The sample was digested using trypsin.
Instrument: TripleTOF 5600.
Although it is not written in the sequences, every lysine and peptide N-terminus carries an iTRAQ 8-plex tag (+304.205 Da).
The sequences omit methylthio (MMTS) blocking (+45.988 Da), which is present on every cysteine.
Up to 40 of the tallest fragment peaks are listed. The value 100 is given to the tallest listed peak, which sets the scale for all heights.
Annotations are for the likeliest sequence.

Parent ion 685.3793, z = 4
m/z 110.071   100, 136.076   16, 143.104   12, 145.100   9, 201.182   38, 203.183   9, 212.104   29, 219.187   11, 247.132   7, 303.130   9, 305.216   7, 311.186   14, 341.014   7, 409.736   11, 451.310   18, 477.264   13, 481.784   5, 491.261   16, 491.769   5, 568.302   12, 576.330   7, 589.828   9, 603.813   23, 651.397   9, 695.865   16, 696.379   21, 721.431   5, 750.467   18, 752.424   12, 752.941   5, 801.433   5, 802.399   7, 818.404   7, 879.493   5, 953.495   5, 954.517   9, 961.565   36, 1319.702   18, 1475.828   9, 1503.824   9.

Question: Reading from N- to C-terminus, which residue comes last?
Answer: K = lysine.

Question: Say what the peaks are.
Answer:
y1 +K: 451.31
y3 +AE: 651.40
y4 +V: 750.47
y6 +PN: 961.57
y14²⁺: 879.49
b2 +RD: 576.33
b5²⁺ +QNY: 491.26
b7²⁺ +PG: 568.30
b8²⁺ +A: 603.81
b9 +I: 1319.70
b10²⁺ +A: 695.87
b11 +I: 1503.82
b11²⁺: 752.42
a11: 1475.83
internal PN: 212.10
imm(H): 110.07
imm(Y): 136.08
whole tag: 305.22

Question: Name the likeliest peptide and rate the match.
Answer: RDQNYPGAIAIHHPNVAEK - 0.99